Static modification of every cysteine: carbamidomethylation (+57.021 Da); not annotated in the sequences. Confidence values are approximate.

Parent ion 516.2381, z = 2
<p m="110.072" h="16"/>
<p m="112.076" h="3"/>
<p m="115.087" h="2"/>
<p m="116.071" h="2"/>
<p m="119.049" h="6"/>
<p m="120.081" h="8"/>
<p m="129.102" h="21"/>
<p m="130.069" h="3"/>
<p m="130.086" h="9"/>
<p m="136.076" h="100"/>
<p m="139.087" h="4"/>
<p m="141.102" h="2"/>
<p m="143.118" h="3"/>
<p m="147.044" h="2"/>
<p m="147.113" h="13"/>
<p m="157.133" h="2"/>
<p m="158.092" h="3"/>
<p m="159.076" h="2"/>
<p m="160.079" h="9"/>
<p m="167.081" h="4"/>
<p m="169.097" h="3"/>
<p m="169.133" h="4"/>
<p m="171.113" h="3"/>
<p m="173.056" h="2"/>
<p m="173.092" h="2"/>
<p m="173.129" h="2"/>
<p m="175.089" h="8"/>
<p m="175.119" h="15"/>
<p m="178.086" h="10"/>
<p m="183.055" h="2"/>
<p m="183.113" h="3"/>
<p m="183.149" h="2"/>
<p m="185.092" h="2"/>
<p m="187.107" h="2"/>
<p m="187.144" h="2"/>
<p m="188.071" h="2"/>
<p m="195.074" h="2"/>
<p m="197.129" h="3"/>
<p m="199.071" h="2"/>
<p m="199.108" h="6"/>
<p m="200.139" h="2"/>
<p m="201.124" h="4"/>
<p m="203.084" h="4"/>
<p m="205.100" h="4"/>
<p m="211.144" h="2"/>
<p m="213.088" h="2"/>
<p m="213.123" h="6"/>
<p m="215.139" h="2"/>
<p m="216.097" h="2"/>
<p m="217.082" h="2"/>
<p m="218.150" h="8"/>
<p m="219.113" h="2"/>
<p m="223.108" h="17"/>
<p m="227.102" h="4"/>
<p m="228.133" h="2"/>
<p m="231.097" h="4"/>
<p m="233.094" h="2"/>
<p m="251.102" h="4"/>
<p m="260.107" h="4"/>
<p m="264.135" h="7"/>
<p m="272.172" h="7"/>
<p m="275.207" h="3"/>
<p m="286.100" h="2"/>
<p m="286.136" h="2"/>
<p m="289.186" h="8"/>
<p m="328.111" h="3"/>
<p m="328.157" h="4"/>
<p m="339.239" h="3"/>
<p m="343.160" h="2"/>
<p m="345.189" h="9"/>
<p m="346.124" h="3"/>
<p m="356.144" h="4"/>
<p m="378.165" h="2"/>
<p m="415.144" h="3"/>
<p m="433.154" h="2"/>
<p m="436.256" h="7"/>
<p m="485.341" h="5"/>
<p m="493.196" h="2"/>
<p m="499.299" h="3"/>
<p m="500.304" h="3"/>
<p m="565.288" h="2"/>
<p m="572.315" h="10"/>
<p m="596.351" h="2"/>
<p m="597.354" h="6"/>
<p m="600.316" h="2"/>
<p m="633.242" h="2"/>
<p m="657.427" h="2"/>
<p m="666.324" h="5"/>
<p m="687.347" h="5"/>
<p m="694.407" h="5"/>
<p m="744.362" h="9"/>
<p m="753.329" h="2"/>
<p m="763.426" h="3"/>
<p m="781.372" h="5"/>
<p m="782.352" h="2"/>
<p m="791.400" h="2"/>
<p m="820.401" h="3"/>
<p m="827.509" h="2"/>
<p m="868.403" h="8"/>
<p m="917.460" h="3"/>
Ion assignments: 147.113 [y1 +K]; 218.150 [y2 +A]; 289.186 [y3 +A]; 436.256 [y4 +F]; 781.372 [y7 +DTE]; 868.403 [y8 +S]; 251.102 [b2 +YS]; 129.102 [y1-H2O]; 130.086 [y1-NH3]; 200.139 [y2-H2O]; 201.124 [y2-NH3]; 233.094 [b2-H2O]; 223.108 [a2]; 328.111 [int(DTE-H2O)]; 346.124 [int(DTE)]; 378.165 [int(TEF)]; 433.154 [int(SDTE)]; 493.196 [int(DTEF)]; 120.081 [immonium F]; 136.076 [immonium Y]
Peptide: YSDTEFAAK (confidence 99%)
Molecular formula: C46H66N10O17 | Error: +0.9 ppm | Backbone bonds with an ion: 6 of 8 | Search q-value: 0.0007 | Precursor neutral mass: 1030.462 Da | Order not shown by the fragments: D3-E5

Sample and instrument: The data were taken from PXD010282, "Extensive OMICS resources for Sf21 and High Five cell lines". Species listed for the study: Spodoptera frugiperda and Trichoplusia ni. Sample conditions: strain: Sf21; material: cells; extract: tryptic peptides, high pH reversed-phase prefractionated; method: MaxQuant Andromeda peak list, HCD FTMS. Proteins were proteolysed with trypsin. These are deconvoluted peaks, so an ion of higher charge, the precursor included, can appear at its 1+ m/z.